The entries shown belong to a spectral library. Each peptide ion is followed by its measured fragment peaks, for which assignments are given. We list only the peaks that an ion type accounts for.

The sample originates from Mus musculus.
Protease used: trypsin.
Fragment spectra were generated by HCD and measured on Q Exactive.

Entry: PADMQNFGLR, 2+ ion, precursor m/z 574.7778
84.045 294 imm. Q-NH3
86.097 999 imm. L/I
87.056 88 imm. N
101.071 299 imm. Q
104.053 118 imm. M
120.081 241 imm. F
141.102 531 a2
158.093 76 y1-NH3
169.097 253 b2
175.119 307 y1
284.123 297 b3
345.225 112 y3
492.297 101 y4
606.331 144 y5
734.391 168 y6
865.425 132 y7
980.462 330 y8
1051.506 133 y9
Estimated confidence: 99%

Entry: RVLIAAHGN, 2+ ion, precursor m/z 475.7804
72.081 100 imm. V
86.097 130 imm. L/I
87.056 35 imm. N
110.072 999 imm. H
173.056 67 y2-NH3
190.082 62 y2
195.087 33 int HG
327.141 145 y3
381.242 250 b7 2+
398.179 28 y4
409.752 119 b8 2+
466.773 34 precursor-H2O 2+
467.269 160 precursor-NH3 2+
553.383 106 b5
596.423 134 a6
624.419 500 b6
761.469 26 b7
Estimated confidence: 90%